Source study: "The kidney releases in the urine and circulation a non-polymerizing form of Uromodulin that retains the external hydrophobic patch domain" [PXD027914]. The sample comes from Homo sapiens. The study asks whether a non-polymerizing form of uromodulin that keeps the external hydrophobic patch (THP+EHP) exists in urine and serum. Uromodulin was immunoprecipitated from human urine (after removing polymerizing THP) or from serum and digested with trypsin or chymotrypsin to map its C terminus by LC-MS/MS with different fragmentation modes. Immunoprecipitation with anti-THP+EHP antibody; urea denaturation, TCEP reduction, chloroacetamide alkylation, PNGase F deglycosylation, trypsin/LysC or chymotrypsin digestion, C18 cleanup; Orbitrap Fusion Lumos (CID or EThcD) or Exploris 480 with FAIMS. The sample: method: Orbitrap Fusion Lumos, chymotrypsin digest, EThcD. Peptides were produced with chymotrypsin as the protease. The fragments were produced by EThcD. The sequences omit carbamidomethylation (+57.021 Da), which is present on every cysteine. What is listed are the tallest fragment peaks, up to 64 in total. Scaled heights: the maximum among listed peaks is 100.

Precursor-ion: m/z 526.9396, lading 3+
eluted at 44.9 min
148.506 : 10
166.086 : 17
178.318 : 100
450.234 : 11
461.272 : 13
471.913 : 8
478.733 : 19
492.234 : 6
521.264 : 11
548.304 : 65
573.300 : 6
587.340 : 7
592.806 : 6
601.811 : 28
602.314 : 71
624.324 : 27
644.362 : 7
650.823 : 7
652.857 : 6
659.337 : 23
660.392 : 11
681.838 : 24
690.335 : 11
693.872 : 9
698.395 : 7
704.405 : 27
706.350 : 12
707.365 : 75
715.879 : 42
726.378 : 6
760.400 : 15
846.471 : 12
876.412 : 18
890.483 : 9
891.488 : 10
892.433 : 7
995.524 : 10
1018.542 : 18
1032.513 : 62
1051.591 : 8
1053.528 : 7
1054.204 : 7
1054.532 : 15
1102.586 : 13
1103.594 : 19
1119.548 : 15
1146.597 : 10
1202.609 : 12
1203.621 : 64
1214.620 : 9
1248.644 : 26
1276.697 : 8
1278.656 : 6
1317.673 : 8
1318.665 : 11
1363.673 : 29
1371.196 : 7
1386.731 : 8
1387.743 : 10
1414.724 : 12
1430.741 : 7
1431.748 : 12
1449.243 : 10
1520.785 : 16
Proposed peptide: TVDKSRWQQGNIF, almost certain
Mods: none
Formula: C70H107N21O21
Precursor mass error: +1.2 ppm
Share of listed intensity explained: 62%
Cleavages seen: 11 of 12
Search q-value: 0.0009
From protein: Immunoglobulin heavy constant gamma 3 (IGHG3, P01860)
Taxon: Homo sapiens
Measured neutral mass: 1577.797 Da
Residues whose order the peaks leave open: T1-V2
Labelled peaks:
148.506 : 10 n/a
166.086 : 17 y1
178.318 : 100 n/a
450.234 : 11 y4
461.272 : 13 c4
471.913 : 8 n/a
478.733 : 19 n/a
492.234 : 6 n/a
521.264 : 11 precursor-NH3 3+
548.304 : 65 c5
573.300 : 6 n/a
587.340 : 7 n/a
592.806 : 6 n/a
601.811 : 28 n/a
602.314 : 71 c10 2+
624.324 : 27 z10 2+
644.362 : 7 n/a
650.823 : 7 b11 2+
652.857 : 6 n/a
659.337 : 23 c11 2+
660.392 : 11 n/a
681.838 : 24 z11 2+
690.335 : 11 z6
693.872 : 9 n/a
698.395 : 7 n/a
704.405 : 27 c6
706.350 : 12 y6
707.365 : 75 b12 2+
715.879 : 42 c12 2+
726.378 : 6 n/a
760.400 : 15 n/a
846.471 : 12 n/a
876.412 : 18 z7
890.483 : 9 c7
891.488 : 10 c7 13C
892.433 : 7 y7
995.524 : 10 n/a
1018.542 : 18 c8
1032.513 : 62 z8
1051.591 : 8 n/a
1053.528 : 7 n/a
1054.204 : 7 n/a
1054.532 : 15 n/a
1102.586 : 13 n/a
1103.594 : 19 n/a
1119.548 : 15 z9
1146.597 : 10 c9
1202.609 : 12 c10-H
1203.621 : 64 c10
1214.620 : 9 n/a
1248.644 : 26 z10+H
1276.697 : 8 n/a
1278.656 : 6 n/a
1317.673 : 8 c11
1318.665 : 11 n/a
1363.673 : 29 z11+H
1371.196 : 7 n/a
1386.731 : 8 n/a
1387.743 : 10 n/a
1414.724 : 12 n/a
1430.741 : 7 c12
1431.748 : 12 n/a
1449.243 : 10 n/a
1520.785 : 16 n/a